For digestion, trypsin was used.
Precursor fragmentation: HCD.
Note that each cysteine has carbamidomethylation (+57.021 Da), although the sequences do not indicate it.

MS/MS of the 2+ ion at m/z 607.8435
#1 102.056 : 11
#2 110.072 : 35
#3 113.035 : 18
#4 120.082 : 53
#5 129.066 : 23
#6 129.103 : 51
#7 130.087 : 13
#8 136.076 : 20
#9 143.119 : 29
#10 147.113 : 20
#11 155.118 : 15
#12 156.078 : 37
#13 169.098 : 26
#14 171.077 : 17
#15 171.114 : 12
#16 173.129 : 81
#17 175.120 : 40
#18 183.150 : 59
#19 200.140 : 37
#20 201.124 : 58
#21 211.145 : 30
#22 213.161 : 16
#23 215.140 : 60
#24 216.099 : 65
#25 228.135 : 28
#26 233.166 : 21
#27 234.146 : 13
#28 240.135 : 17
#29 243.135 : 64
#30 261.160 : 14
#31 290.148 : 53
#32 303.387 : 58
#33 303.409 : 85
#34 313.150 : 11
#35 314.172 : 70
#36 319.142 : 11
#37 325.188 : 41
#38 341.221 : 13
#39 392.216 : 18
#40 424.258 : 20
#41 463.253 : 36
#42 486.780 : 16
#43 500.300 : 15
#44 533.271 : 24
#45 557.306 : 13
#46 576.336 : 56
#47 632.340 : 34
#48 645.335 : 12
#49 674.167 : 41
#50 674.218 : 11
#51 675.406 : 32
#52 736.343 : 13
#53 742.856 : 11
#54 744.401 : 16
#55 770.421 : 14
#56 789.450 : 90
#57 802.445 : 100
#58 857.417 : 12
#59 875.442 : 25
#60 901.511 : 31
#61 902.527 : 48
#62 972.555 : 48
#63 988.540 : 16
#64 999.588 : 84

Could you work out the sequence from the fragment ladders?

At charge 2+, a precursor m/z of 607.8435 gives a neutral mass of 1213.672 Da.

y series | from C-terminus | start H2O + H+ (19.018):
y1 147.113: +128.095 = K
y2 234.146: +87.033 = S
y4 392.216: +158.070 = possibly A + S, or G + T
y5 463.253: +71.037 = A
y6 576.336: +113.083 = L/I
y7 675.406: +99.070 = V
y8 789.450: +114.044 = N
y9 902.527: +113.077 = L/I
y10 999.588: +97.061 = P
Gap between the last y ion and the whole peptide (MH+): 215.09 = possibly N + T, or Q + S

Here is the b series, read from the N-terminus and starting from a proton (1.007):
b2 216.099: +215.092 = possibly N + T, or Q + S
b3 313.150: +97.051 = P

Partial sequence: <215.092>PLNVLA<158.070>SK. Each L may be isoleucine.

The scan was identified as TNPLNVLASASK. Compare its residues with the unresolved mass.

The gap of 215.092 is TN, calculated 215.091.
The gap of 158.070 is SA, calculated 158.069.
Calculated mass 1213.667 Da; observed 1213.672 Da.

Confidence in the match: high
Assignments:
129.103: y1-H2O
130.087: y1-NH3
147.113: y1
216.099: b2
234.146: y2
313.150: b3
325.188: internal NPL
392.216: y4
424.258: internal PLNV
463.253: y5
500.300: y10²⁺
576.336: y6
675.406: y7
789.450: y8
902.527: y9
999.588: y10